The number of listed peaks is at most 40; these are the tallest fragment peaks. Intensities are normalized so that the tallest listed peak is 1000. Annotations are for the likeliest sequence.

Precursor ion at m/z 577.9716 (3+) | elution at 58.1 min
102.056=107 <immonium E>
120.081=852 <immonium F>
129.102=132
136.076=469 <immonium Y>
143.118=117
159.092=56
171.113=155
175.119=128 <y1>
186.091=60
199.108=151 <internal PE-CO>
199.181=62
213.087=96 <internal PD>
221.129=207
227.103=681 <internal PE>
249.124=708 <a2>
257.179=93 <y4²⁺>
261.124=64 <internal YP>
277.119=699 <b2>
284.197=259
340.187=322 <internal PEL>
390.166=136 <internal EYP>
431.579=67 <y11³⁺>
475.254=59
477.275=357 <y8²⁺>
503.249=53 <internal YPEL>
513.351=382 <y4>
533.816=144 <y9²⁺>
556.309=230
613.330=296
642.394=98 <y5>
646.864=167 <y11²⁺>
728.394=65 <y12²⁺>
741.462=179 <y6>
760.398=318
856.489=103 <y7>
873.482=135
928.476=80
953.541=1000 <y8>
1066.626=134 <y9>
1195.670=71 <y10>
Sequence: FEYPELPDVEPLKR
Reliability: high
Modified residues: none | Calculated mass: 1730.8879 Da | Precursor mass error: +2.9 ppm | Matched intensity: 77% | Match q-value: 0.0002 | Source protein: Natterin-4-like (LOC116306141, A0A6P8IY19) | Measured neutral mass: 1730.893 Da | Residues the ladder does not order: F1-E2, P11-K13

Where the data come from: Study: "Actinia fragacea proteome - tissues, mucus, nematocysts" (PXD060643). This sample is of Actinia fragacea origin. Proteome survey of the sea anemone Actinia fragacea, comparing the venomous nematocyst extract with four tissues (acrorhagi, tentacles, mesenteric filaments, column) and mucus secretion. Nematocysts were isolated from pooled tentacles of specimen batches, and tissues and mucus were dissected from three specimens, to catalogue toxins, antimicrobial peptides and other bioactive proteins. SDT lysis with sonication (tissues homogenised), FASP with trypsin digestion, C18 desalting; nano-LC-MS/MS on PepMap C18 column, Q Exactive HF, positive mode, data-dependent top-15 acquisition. Sample conditions: extract: SDT buffer protein extract, trypsin digest. Peptides were produced with trypsin as the protease. Instrument used: Q Exactive HF. Fragmentation used: HCD.